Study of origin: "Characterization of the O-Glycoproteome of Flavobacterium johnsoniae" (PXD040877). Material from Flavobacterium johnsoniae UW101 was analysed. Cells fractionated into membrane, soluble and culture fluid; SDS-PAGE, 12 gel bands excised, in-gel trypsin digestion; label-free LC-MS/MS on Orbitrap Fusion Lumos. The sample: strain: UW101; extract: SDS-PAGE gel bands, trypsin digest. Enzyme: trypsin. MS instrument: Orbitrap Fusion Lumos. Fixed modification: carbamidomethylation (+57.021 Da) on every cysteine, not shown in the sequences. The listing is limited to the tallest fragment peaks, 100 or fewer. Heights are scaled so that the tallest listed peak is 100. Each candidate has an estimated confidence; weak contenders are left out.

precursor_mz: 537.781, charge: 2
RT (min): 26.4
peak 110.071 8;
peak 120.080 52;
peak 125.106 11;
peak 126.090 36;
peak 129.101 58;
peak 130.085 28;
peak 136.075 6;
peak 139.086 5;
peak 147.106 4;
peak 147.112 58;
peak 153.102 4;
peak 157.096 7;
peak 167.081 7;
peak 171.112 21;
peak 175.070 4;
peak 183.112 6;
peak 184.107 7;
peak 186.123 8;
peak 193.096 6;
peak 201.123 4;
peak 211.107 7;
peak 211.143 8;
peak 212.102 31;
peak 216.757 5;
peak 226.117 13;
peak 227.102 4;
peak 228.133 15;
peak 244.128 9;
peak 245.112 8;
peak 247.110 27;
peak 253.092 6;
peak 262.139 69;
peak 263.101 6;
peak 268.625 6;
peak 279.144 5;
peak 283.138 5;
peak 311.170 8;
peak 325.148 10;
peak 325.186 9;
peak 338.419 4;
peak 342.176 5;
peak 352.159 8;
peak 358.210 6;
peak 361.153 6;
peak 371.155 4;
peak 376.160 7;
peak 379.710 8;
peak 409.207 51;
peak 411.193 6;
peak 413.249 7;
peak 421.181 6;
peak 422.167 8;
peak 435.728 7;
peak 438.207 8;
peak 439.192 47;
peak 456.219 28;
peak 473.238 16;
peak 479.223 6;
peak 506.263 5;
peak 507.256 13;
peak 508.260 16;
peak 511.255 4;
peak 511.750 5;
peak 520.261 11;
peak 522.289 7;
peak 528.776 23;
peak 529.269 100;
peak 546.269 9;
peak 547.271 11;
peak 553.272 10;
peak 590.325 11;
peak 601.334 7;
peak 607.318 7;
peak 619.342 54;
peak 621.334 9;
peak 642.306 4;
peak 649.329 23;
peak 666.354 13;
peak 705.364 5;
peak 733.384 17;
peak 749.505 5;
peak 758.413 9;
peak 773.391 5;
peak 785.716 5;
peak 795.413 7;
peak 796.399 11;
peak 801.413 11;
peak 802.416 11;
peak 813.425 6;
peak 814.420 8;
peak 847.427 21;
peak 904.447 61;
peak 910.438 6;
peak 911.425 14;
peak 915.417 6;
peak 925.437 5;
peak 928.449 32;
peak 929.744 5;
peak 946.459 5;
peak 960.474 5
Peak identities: 529.27 [prec-NH3^2], 262.14 [y2], 904.45 [y8], 129.10 [y1-H2O], 147.11 [y1], 619.34 [y5], 120.08 [imm F], 409.21 [y3], 439.19 [b4-NH3], 928.45 [b8], 212.10 [NP internal], 456.22 [b4], 130.09 [y1-NH3], 528.78 [prec-H2O^2], 649.33 [b6-NH3], 847.43 [y7], 171.11 [b1], 733.38 [y6], 473.24 [PLFD internal], 228.13 [b2], 911.43 [b8-NH3], 666.35 [b6], 796.40 [b7-NH3], 325.15 [b3-NH3], 553.27 [b5], 325.19 [NPL internal], 244.13 [y2-H2O], 245.11 [y2-NH3], 438.21 [b4-H2O], 211.14 [PL internal], 522.29 [y4], 601.33 [y5-H2O], 795.41 [b7-H2O], 211.11 [b2-NH3], 184.11 [NP-CO internal], 263.10 [FD internal], 813.43 [b7], 268.63 [b5-NH3^2], 358.21 [PLF internal], 910.44 [b8-H2O], 342.18 [b3]
Candidate: (ac)-KGNNPLFDK - 90%
Calculated mass: 1073.5506 Da | Explained intensity: 68% | Protein match: Multifunctional fusion protein (secDF, A5FHP4)